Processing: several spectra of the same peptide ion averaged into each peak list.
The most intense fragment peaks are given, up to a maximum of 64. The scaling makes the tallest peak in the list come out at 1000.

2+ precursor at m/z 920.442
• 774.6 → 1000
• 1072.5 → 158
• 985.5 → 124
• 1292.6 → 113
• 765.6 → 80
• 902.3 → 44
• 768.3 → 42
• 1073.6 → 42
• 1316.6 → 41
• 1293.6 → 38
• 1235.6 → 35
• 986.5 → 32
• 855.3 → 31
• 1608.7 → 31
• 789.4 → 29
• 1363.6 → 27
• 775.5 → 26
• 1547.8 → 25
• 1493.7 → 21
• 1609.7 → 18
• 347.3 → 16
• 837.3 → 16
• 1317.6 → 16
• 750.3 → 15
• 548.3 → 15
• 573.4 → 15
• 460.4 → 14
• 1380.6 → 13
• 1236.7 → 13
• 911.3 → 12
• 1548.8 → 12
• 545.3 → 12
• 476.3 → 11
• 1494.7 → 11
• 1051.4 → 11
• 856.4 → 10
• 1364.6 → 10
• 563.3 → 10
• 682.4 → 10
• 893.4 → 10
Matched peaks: 789.4 y7; 985.5 y9 +PV; 1072.5 y10 +S; 1235.6 y11 +Y; 1292.6 y12 +G; 1547.8 y15 +PSA; 774.6 y15++; 768.3 b7; 855.3 b8 +S; 1051.4 b10 +PV; 1380.6 b13 +SEI; 1493.7 b14 +L; 1608.7 b15 +D; 765.6 y15-H2O++; 750.3 b7-H2O; 837.3 b8-H2O; 856.4 b8 13C; 986.5 y9 13C; 1073.6 y10 13C; 1236.7 y11 13C; 1293.6 y12 13C; 1494.7 b14 13C; 1548.8 y15 13C; 1609.7 b15 13C
Peptide call: YEPSAGYSPVSEILDGR [confident]
Mods: none; Chemical formula: C81H122N20O29; Intensity explained: 87%; Bond coverage: 9 of 16; Species: Schizosaccharomyces pombe

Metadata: Sample: Schizosaccharomyces pombe. MS/MS fragmentation: CID. Fragments were measured at unit resolution, so match them within 0.5 m/z.